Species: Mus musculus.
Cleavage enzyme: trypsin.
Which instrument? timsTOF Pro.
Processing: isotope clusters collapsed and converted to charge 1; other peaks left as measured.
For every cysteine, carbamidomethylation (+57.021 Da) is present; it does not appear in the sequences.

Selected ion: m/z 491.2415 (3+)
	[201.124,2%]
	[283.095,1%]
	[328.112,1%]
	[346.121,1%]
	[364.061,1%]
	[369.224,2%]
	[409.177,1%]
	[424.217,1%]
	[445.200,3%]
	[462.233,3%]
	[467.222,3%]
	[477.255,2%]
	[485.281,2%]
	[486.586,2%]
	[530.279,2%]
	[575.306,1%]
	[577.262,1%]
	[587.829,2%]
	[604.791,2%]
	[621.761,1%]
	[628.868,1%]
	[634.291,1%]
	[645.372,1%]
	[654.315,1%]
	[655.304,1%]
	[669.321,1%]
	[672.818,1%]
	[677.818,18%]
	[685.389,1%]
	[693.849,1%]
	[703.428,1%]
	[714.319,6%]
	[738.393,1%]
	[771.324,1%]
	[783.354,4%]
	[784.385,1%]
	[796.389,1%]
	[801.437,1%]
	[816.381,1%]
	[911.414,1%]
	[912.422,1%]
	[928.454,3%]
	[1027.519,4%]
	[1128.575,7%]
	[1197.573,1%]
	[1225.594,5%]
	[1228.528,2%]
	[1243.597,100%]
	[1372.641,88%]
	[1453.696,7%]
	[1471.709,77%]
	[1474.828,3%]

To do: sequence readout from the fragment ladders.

The precursor appears at m/z 491.2415 with charge 3+; its neutral mass is 1470.703 Da.

Start at 19.018 (water plus a proton) and follow the y series from the C-terminus:
y(n) 462.233: +443.215 = an unread stretch
y(n) 577.262: +115.029 = D
y(n) 714.319: +137.057 = H
y(n) 928.454: +214.135 = a gap that may be L/I + T (this step gives no order)
y(n) 1027.519: +99.065 = V
y(n) 1128.575: +101.056 = T
y(n) 1243.597: +115.022 = D
y(n) 1372.641: +129.044 = E
Last y ion to MH+: 99.07 = V

Combined: VEDTV[214.135 Da]HD[443.215 Da]. These steps give only the mass of each gap.

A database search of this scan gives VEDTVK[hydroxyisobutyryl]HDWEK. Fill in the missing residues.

214.135 = K[hydroxyisobutyryl] (calculated 214.132)
443.215 = WEK (calculated 443.217)
Whole peptide: calculated 1470.699 Da, measured 1470.703.

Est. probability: 90%
Ions assigned:
m/z 201.124: a2
m/z 445.200: b4
m/z 462.233: y3
m/z 467.222: internal K[hydroxyisobutyryl]HD
m/z 530.279: internal DTVK[hydroxyisobutyryl]
m/z 577.262: y4
m/z 677.818: y10-H2O++
m/z 714.319: y5
m/z 911.414: y6-NH3
m/z 912.422: y6-NH3 isotope
m/z 928.454: y6
m/z 1027.519: y7
m/z 1128.575: y8
m/z 1225.594: y9-H2O
m/z 1243.597: y9
m/z 1372.641: y10
m/z 1471.709: p